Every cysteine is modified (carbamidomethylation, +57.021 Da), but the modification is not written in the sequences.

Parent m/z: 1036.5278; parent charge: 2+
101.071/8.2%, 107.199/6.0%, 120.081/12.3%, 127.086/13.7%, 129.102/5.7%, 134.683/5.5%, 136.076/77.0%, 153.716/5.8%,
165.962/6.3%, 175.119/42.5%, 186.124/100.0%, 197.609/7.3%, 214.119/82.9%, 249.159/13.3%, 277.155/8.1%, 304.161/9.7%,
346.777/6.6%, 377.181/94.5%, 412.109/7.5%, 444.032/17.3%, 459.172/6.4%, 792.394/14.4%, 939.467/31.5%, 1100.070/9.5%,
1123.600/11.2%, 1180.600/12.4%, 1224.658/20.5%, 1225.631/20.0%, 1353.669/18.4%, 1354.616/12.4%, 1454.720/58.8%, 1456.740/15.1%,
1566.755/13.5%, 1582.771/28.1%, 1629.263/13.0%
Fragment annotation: [(175.119, "y1 +R"), (304.161, "y2 +E"), (792.394, "y6"), (939.467, "y7 +F"), (1123.600, "y9 +AL"), (1224.658, "y10 +T"), (1353.669, "y11 +E"), (1454.720, "y12 +T"), (1582.771, "y13 +Q"), (214.119, "b2 +NV"), (377.181, "b3 +Y"), (186.124, "a2"), (249.159, "int. YL-CO"), (277.155, "int. YL"), (101.071, "immonium Q"), (120.081, "immonium F"), (136.076, "immonium Y")]
Hits:
* NVYLQTETALFNNFIER (secure)
Modifications: none
Chemical formula: C94H142N24O29
Mass error: +1.7 ppm

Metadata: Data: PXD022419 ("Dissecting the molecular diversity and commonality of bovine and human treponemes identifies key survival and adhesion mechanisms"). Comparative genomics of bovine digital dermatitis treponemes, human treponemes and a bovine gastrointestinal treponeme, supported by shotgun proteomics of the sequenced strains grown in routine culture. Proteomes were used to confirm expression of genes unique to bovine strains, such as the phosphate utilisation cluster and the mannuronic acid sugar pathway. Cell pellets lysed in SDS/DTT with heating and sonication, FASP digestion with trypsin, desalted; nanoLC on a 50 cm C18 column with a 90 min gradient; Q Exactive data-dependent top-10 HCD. The sample: material: cell pellet. Enzyme: trypsin. Acquisition instrument: Q Exactive.